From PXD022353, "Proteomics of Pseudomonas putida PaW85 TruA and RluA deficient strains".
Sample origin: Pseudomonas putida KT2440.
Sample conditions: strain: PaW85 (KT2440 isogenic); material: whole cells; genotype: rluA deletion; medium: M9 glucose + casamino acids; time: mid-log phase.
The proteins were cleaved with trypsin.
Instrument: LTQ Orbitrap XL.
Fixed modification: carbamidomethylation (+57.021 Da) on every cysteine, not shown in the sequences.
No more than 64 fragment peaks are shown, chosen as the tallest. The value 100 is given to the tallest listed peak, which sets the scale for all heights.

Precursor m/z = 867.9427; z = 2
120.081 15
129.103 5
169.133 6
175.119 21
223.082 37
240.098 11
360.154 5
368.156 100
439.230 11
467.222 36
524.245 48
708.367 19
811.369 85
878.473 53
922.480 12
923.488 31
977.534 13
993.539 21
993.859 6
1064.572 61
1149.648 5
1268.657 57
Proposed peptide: (pyro)-QQQVGFSVGIFEVGTR
ID confidence: very strong
Also possible: n/a
Monoisotopic mass: 1733.8737 Da
Precursor mass error: -1.6 ppm
Explained intensity: 68%
Bond coverage: 9 of 15
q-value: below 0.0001
Organism: Pseudomonas putida
Residues the ladder does not order: Q1-Q2, G9-I10, F11-T15
Fragment ions: 175.119: y(1); 708.367: y(6); 878.473: y(8); 977.534: y(9); 1064.572: y(10); 1268.657: y(12); 240.098: b(2); 368.156: b(3); 467.222: b(4); 524.245: b(5); 439.230: a(4); 120.081: imm F